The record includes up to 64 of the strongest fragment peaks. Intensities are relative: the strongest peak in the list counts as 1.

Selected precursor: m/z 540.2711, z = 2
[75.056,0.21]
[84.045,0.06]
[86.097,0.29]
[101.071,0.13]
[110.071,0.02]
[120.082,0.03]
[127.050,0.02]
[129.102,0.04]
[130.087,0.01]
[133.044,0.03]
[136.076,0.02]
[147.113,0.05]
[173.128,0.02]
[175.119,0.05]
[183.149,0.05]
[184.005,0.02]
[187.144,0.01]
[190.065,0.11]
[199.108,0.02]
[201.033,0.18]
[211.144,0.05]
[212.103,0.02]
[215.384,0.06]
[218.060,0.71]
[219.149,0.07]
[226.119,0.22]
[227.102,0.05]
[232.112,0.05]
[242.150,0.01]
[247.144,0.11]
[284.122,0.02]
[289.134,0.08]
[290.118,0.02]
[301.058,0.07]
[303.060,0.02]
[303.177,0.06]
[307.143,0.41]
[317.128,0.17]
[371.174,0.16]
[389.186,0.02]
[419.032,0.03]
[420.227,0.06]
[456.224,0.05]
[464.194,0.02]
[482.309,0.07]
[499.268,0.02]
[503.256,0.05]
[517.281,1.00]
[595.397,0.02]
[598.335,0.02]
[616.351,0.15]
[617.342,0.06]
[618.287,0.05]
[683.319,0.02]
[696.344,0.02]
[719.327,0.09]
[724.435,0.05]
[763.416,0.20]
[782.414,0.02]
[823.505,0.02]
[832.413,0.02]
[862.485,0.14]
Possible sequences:
* GC(+57.02)VFVPLC(+57.02)K 0.99
Monoisotopic mass: 1078.5304 Da
Backbone bonds with an ion: 7 of 8
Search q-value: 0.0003
Order taken from the database: G1-C2
Fragment annotation:
[75.056,0.21] <unknown>
[84.045,0.06] <unknown>
[86.097,0.29] <immonium L/I>
[101.071,0.13] <unknown>
[110.071,0.02] <unknown>
[120.082,0.03] <immonium F>
[127.050,0.02] <unknown>
[129.102,0.04] <y1-H2O>
[130.087,0.01] <y1-NH3>
[133.044,0.03] <immonium C(cam)>
[136.076,0.02] <unknown>
[147.113,0.05] <y1>
[173.128,0.02] <unknown>
[175.119,0.05] <unknown>
[183.149,0.05] <int PL-CO>
[184.005,0.02] <unknown>
[187.144,0.01] <unknown>
[190.065,0.11] <a2>
[199.108,0.02] <unknown>
[201.033,0.18] <unknown>
[211.144,0.05] <int PL>
[212.103,0.02] <unknown>
[215.384,0.06] <unknown>
[218.060,0.71] <b2>
[219.149,0.07] <int VF-CO>
[226.119,0.22] <unknown>
[227.102,0.05] <unknown>
[232.112,0.05] <unknown>
[242.150,0.01] <unknown>
[247.144,0.11] <int VF>
[284.122,0.02] <unknown>
[289.134,0.08] <a3>
[290.118,0.02] <y2-NH3>
[301.058,0.07] <unknown>
[303.060,0.02] <unknown>
[303.177,0.06] <unknown>
[307.143,0.41] <y2>
[317.128,0.17] <b3>
[371.174,0.16] <int PLC(+57.02)>
[389.186,0.02] <unknown>
[419.032,0.03] <unknown>
[420.227,0.06] <y3>
[456.224,0.05] <unknown>
[464.194,0.02] <b4>
[482.309,0.07] <unknown>
[499.268,0.02] <y4-H2O>
[503.256,0.05] <unknown>
[517.281,1.00] <y4>
[595.397,0.02] <unknown>
[598.335,0.02] <unknown>
[616.351,0.15] <y5>
[617.342,0.06] <unknown>
[618.287,0.05] <unknown>
[683.319,0.02] <unknown>
[696.344,0.02] <unknown>
[719.327,0.09] <unknown>
[724.435,0.05] <unknown>
[763.416,0.20] <y6>
[782.414,0.02] <unknown>
[823.505,0.02] <unknown>
[832.413,0.02] <unknown>
[862.485,0.14] <y7>
Probably mixed in: QNASLQAAITDAEQR, charge 3, m/z 539.27; its peaks: 175.119 is y1; 303.177 is y2; 503.256 is y4; 618.287 is y5; 719.327 is y6; 832.413 is y7

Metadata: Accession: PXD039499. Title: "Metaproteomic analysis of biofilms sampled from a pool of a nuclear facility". Sample conditions: organism: biofilm bacterial community (Sphingomonas, Caulobacter, Acidovorax); material: biofilm scraped from pool wall; setting: storage pool for radioactive materials in a nuclear facility. Proteolytic enzyme: trypsin. The measurements were made on Q Exactive HF.